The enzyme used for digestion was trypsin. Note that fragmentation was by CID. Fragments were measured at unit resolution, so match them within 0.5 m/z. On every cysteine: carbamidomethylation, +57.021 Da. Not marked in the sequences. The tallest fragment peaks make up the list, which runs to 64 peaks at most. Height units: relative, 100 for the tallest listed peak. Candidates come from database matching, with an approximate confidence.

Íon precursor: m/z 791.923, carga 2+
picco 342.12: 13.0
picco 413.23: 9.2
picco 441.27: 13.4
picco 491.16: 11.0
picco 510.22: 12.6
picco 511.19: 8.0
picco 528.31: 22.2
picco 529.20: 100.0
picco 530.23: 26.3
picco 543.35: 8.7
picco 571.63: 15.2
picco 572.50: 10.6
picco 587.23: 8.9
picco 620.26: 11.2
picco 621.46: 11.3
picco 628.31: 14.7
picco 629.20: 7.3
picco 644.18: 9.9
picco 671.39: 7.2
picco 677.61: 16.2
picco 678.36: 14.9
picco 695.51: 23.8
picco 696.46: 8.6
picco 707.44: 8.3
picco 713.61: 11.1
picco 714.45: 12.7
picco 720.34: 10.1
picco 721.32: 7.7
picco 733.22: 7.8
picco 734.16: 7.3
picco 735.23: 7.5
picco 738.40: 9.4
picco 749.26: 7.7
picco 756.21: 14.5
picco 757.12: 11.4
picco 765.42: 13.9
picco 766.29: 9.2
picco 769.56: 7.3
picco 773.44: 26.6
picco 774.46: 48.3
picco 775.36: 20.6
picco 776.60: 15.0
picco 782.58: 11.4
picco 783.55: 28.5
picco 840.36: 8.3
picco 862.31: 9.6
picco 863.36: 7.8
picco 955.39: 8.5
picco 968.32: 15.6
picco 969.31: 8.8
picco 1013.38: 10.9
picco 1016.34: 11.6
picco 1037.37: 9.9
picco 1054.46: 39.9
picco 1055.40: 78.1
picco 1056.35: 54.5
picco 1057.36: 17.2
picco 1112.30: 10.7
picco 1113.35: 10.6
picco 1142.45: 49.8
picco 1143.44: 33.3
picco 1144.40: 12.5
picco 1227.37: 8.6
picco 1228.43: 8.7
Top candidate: IDIVSPNSEVPVSAR
Probability: 99%
Modified residues: none
Molecular formula: C68H115N19O24
Calculated mass: 1581.8362 Da
Matched intensity: 47%
Cleavages seen: 6 of 14
Neutral mass: 1581.831 Da
Fragment ions: 529.20 y5, 1055.40 y10, 1056.35 y10 isotope, 1142.45 y11, 1054.46 b10, 1143.44 y11 isotope, 530.23 y5 isotope, 528.31 b5 or y10^2+, 628.31 y6, 441.27 b4, 342.12 b3, 510.22 b5-H2O, 621.46 y12^2+, 1037.37 b10-NH3 or y10-H2O, 413.23 a4, 955.39 b9, 735.23 y14^2+, 629.20 y6 isotope